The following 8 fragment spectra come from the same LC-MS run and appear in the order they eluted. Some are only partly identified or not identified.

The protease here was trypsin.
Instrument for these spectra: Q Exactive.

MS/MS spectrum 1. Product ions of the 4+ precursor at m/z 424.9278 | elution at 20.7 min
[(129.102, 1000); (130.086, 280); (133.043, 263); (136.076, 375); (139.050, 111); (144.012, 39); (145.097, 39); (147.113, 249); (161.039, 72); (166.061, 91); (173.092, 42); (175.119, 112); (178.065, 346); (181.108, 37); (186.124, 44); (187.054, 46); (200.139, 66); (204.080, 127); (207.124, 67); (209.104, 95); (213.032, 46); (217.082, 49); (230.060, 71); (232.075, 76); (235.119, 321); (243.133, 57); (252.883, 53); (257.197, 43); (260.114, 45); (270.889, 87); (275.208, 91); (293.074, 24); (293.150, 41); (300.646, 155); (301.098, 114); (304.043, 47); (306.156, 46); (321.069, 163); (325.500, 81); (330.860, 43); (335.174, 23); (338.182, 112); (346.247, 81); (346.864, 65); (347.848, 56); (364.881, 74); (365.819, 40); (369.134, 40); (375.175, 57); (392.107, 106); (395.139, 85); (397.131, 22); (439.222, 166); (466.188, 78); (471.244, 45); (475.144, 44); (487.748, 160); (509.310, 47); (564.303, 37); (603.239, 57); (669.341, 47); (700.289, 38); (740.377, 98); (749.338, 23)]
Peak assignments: none made
ID: none found

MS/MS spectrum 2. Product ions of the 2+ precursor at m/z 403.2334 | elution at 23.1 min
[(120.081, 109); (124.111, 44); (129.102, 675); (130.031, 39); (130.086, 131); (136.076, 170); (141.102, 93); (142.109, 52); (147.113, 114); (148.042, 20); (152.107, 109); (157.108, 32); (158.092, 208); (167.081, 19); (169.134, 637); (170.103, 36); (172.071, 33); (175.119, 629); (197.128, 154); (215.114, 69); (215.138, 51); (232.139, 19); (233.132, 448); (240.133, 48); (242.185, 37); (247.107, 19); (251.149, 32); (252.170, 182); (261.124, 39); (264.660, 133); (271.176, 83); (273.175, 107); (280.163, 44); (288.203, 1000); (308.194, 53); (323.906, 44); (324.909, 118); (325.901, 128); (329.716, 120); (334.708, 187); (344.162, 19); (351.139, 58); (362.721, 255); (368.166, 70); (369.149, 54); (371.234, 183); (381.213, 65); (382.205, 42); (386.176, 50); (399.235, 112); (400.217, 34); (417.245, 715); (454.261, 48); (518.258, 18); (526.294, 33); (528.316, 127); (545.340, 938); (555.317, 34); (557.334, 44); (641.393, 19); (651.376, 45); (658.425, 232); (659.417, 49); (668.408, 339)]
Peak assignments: 175.12 -> y1 | 288.20 -> y2 | 545.34 -> y5 | 273.18 -> y5^2 | 658.43 -> y6 | 329.72 -> y6^2 | 261.12 -> b2 | 157.11 -> y1-H2O | 158.09 -> y1-NH3 | 271.18 -> y2-NH3 | 528.32 -> y5-NH3 | 264.66 -> y5-NH3^2 | 641.39 -> y6-NH3 | 197.13 -> b2-CH4SO | 233.13 -> a2 | 371.23 -> precursor-CH4SO^2
ID: M[+15.9949]LGLSIR (speculative)

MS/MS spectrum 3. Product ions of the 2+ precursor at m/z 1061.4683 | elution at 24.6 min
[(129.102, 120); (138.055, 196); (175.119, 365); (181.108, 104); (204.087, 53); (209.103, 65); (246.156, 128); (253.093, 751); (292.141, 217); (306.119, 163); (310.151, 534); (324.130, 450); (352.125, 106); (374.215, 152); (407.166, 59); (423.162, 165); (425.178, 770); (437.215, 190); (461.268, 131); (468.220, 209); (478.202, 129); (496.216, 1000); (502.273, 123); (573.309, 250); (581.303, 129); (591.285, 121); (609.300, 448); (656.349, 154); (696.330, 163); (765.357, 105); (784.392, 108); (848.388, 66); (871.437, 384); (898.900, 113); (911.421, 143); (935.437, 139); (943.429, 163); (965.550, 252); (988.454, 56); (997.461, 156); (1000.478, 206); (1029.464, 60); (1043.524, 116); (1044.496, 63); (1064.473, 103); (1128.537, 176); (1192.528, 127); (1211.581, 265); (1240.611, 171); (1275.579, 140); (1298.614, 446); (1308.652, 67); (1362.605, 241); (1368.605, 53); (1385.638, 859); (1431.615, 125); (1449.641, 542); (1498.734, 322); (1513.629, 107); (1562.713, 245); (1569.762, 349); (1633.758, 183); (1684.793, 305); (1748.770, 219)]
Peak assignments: 175.12 -> y1 | 246.16 -> y2 | 374.22 -> y3 | 502.27 -> y4 | 573.31 -> y5 | 935.44 -> y8 | 1064.47 -> y9 | 1192.53 -> y10 | 1513.63 -> y13 | 310.15 -> b3 | 425.18 -> b4 | 496.22 -> b5 | 609.30 -> b6 | 696.33 -> b7 | 656.35 -> y6-CH4SO | 871.44 -> y8-CH4SO | 1000.48 -> y9-CH4SO | 1128.54 -> y10-CH4SO | 1275.58 -> y11-CH4SO | 1362.61 -> y12-CH4SO | 1449.64 -> y13-CH4SO | 1562.71 -> y14-CH4SO | 1633.76 -> y15-CH4SO | 292.14 -> b3-H2O | 407.17 -> b4-H2O | 478.20 -> b5-H2O | 591.29 -> b6-H2O | 765.36 -> b8-H2O | 468.22 -> a5 | 581.30 -> a6 | 1029.46 -> precursor-CH4SO^2 | 324.13 -> internal AHD | 437.22 -> internal HDAL
ID: TAHDALSSM[+15.9949]QESQM[+15.9949]AQQAR (firm)
Modifications: oxidation on M9 and oxidation on M14

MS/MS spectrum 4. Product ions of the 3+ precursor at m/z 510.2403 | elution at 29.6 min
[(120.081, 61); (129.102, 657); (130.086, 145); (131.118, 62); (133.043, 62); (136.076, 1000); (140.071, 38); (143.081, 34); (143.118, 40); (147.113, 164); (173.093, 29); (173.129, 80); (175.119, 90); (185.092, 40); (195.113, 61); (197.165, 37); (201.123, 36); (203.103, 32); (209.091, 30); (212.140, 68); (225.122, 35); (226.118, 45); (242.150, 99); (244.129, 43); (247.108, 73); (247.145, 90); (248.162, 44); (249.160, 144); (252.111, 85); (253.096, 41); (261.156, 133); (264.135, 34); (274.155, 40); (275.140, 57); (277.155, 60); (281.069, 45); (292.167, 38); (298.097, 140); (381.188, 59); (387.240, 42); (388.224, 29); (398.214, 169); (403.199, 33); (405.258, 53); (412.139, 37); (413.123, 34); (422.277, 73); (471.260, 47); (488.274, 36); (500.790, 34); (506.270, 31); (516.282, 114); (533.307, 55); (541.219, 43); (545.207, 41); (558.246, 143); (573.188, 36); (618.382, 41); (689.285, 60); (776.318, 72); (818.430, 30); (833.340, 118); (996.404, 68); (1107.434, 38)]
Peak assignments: 147.11 -> y1 | 261.16 -> y2 | 398.21 -> y3 | 558.25 -> y4 | 689.29 -> y5 | 776.32 -> y6 | 833.34 -> y7 | 996.40 -> y8 | 292.17 -> b2 | 533.31 -> b4 | 129.10 -> y1-H2O | 130.09 -> y1-NH3 | 244.13 -> y2-NH3 | 381.19 -> y3-NH3 | 541.22 -> y4-NH3 | 1107.43 -> y9-NH3 | 274.16 -> b2-H2O | 275.14 -> b2-NH3 | 387.24 -> b3-H2O | 388.22 -> b3-NH3 | 516.28 -> b4-NH3 | 242.15 -> internal LQ | 249.16 -> internal YL-CO | 252.11 -> internal HN | 277.16 -> internal YL | 298.10 -> internal C[+57.0215]H | 412.14 -> internal C[+57.0215]HN | 133.04 -> imm(C(cam)) | 136.08 -> imm(Y)
ID: KYLQYGSMC[+57.0215]HNK (firm)
Modifications: carbamidomethylation on C9

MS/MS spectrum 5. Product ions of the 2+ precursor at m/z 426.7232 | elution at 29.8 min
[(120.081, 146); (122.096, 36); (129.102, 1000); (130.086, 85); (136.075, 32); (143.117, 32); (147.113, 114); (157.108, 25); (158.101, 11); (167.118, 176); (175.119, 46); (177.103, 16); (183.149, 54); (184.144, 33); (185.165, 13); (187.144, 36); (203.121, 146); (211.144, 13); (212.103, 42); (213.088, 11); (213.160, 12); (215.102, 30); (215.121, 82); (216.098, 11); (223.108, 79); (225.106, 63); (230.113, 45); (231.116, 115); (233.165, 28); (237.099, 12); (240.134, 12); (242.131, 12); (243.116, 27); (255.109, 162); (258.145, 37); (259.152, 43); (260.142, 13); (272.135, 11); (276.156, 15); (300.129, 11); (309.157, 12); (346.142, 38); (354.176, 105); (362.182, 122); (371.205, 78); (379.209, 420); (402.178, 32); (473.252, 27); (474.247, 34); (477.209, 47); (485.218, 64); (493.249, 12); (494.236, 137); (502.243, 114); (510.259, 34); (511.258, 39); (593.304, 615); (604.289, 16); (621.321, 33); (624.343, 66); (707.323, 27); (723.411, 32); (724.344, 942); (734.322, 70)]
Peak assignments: 223.11 -> y2 | 379.21 -> y3 | 494.24 -> y4 | 593.30 -> y5 | 724.34 -> y6 | 260.14 -> b2 | 362.18 -> y3-NH3 | 477.21 -> y4-NH3 | 707.32 -> y6-NH3 | 242.13 -> b2-H2O | 243.12 -> b2-NH3 | 203.12 -> internal MV-CO | 215.10 -> internal VD | 231.12 -> internal MV | 272.14 -> internal DR | 346.14 -> internal MVD | 371.21 -> internal VDR | 502.24 -> internal MVDR | 120.08 -> imm(F)
ID: KMVDRFG (firm)
Modifications: none

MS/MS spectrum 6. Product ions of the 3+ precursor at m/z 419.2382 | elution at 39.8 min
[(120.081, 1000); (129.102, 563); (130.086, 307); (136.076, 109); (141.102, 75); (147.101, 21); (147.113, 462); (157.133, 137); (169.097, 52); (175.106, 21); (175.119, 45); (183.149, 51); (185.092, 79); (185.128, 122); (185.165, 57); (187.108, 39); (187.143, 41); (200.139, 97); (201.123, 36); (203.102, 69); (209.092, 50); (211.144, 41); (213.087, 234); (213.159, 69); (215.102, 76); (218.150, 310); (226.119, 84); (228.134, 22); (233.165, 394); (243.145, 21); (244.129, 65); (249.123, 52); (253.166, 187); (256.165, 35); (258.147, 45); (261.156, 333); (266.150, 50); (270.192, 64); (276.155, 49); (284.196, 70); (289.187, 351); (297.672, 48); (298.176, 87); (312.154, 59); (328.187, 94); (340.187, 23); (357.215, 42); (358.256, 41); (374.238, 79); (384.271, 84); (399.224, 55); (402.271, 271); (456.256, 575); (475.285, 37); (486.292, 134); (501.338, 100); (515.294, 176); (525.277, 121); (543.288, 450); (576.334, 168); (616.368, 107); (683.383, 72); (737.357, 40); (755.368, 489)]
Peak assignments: 147.11 -> y1 | 218.15 -> y2 | 289.19 -> y3 | 402.27 -> y4 | 501.34 -> y5 | 616.37 -> y6 | 357.22 -> y7^2 | 270.19 -> b2 | 456.26 -> b4 | 543.29 -> b5 | 755.37 -> b7 | 129.10 -> y1-H2O | 130.09 -> y1-NH3 | 200.14 -> y2-H2O | 201.12 -> y2-NH3 | 253.17 -> b2-NH3 | 525.28 -> b5-H2O | 737.36 -> b7-H2O | 515.29 -> a5 | 157.13 -> internal LA-CO | 185.09 -> internal SP | 185.13 -> internal LA | 185.17 -> internal VL-CO | 187.11 -> internal DV-CO | 213.09 -> internal PD | 213.16 -> internal VL | 215.10 -> internal DV | 256.17 -> internal LAA | 284.20 -> internal VLA | 312.15 -> internal PDV | 328.19 -> internal DVL | 399.22 -> internal DVLA
ID: LRADSPDVLAAK (firm)
Modifications: none

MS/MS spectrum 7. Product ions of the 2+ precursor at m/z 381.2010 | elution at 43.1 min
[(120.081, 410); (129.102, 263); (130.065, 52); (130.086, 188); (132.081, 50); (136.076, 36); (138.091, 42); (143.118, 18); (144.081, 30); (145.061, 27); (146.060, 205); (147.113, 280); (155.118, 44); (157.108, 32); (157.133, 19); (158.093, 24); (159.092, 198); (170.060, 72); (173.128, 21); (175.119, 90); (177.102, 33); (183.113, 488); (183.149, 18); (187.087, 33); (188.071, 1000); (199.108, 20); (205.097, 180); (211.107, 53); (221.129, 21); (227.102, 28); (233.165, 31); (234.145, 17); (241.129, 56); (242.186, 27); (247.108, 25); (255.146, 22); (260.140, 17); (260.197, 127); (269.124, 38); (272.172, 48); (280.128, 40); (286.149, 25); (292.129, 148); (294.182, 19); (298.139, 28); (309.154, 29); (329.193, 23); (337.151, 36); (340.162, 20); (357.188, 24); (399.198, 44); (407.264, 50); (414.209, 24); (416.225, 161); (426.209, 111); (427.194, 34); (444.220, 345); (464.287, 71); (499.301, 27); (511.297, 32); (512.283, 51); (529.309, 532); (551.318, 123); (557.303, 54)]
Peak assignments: none made
ID: unknown

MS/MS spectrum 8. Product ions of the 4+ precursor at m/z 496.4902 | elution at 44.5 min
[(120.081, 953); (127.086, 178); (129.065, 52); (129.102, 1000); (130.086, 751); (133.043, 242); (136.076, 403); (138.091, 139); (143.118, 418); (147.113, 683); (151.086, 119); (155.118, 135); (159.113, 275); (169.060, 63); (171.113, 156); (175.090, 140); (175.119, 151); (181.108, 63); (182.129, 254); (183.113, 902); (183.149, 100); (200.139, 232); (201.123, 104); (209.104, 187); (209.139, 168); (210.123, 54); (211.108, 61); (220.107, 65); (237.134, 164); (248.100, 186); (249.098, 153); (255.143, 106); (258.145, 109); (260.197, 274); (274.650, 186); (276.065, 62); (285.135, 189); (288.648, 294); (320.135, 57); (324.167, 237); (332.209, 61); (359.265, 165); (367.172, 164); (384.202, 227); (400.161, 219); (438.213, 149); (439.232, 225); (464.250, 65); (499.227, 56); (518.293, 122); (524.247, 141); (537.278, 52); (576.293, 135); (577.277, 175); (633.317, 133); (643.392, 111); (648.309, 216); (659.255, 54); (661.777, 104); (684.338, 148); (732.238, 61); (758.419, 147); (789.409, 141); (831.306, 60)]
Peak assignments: 147.11 -> y1 | 260.20 -> y2 | 359.27 -> y3 | 643.39 -> y5 | 758.42 -> y6 | 129.10 -> y1-H2O | 130.09 -> y1-NH3 | 210.12 -> b2-H2O | 211.11 -> b2-NH3 | 439.23 -> b4-H2O | 576.29 -> b5-H2O | 577.28 -> b5-NH3 | 288.65 -> b5-H2O^2 | 648.31 -> b6-NH3 | 324.17 -> b6-H2O^2 | 524.25 -> b10-H2O^2 | 661.78 -> b12-H2O^2 | 200.14 -> a2 | 367.17 -> internal TQH | 384.20 -> internal FHV | 400.16 -> internal DFH | 438.21 -> internal TQHA | 499.23 -> internal DFHV | 120.08 -> imm(F) | 133.04 -> imm(C(cam))
ID: QVTQHAVEGDC[+57.0215]DFHVLK (good)
Modifications: carbamidomethylation on C11